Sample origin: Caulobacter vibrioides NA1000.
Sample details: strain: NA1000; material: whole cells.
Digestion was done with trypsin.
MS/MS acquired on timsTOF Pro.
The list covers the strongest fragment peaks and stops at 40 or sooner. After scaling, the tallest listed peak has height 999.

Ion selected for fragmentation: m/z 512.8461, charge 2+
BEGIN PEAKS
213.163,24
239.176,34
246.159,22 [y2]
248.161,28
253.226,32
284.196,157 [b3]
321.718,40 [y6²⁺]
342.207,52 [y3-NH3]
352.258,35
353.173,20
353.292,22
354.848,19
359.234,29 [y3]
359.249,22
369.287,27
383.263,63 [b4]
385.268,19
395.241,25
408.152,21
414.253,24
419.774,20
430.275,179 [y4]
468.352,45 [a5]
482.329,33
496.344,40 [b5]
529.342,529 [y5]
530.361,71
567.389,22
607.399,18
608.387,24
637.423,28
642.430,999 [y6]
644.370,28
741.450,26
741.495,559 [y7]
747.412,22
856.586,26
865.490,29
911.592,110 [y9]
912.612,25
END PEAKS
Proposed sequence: LGLVLVALAR, 0.99
Chemical formula: C48H89N13O11 | Theoretical neutral mass: 1023.6805 Da | Error: -2.7 ppm | Share of listed intensity explained: 80% | Bond coverage: 7 of 9 | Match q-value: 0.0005 | Protein: DUF599 domain-containing protein (CCNA_01070, A0A0H3C5G8) | Location: 114-123 | Species: Caulobacter vibrioides | Order taken from the database: G2-L3, A9-R10